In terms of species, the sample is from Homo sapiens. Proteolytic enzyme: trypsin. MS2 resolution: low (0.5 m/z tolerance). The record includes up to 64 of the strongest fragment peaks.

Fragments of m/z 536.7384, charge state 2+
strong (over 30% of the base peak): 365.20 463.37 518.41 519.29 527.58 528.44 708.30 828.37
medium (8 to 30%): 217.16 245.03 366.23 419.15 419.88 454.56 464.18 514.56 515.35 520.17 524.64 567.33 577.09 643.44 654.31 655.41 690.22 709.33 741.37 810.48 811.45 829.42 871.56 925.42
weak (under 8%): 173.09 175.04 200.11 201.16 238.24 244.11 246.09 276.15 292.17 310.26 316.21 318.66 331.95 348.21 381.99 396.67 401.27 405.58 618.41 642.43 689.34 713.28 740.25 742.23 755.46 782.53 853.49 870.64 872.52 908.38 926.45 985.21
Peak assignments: 175.04 y1; 217.16 a2; 245.03 b2; 348.21 y2-NH3; 365.20 y2; 366.23 y2 isotope; 401.27 b4-H2O; 419.15 b4; 463.37 y8²⁺; 527.58 parent-H2O²⁺; 567.33 y4; 654.31 y5; 655.41 y5 isotope; 690.22 b7-H2O; 708.30 b7; 709.33 b7 isotope; 741.37 y6; 742.23 y6 isotope; 828.37 y7; 829.42 y7 isotope; 908.38 y8-NH3; 925.42 y8; 926.45 y8 isotope
Candidates:
  FPSSSSDW[+3.9949]R: highly likely, 90%
Calculated mass: 1071.4621 Da
Precursor mass error: +0.1 ppm
Species: Homo sapiens
Precursor neutral mass: 1071.462 Da